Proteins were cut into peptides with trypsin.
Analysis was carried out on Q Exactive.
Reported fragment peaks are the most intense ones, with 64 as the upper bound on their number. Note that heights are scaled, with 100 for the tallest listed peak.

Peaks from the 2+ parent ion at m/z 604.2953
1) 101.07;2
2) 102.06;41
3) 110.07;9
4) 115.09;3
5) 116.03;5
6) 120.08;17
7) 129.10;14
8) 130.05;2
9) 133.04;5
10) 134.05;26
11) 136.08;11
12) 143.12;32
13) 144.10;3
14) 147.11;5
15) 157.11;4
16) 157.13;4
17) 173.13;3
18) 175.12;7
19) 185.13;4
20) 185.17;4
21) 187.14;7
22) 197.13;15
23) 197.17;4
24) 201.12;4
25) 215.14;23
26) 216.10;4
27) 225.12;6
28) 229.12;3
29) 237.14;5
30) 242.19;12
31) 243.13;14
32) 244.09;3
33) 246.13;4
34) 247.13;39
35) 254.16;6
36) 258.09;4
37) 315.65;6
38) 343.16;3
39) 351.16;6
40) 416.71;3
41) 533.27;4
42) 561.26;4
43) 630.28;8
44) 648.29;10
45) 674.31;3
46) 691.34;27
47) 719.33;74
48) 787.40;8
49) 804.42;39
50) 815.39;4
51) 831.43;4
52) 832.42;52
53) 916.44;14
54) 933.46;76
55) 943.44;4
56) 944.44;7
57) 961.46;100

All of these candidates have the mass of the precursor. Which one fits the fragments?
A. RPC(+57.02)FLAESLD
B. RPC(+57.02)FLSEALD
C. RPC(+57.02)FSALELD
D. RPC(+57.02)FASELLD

Which one? C, RPC(+57.02)FSALELD.

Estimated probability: 0.99
Peak annotations: 102.06 imm. E, 116.03 y1-H2O+, 120.08 imm. F, 133.04 imm. C(cam), 134.05 y1+, 157.13 int AL-CO, 185.13 int AL, 215.14 int LE-CO, 225.12 int LE-H2O, 229.12 y2-H2O+, 237.14 b2-NH3+, 243.13 int LE, 247.13 y2+, 254.16 b2+, 258.09 int PC(+57.02), 315.65 b5-H2O++, 351.16 b6-H2O++, 416.71 b7++, 533.27 a4+, 561.26 b4+, 630.28 b5-H2O+, 648.29 b5+, 691.34 a6+, 719.33 b6+, 804.42 a7+, 815.39 b7-NH3+, 832.42 b7+, 933.46 a8+, 943.44 b8-H2O+, 944.44 b8-NH3+, 961.46 b8+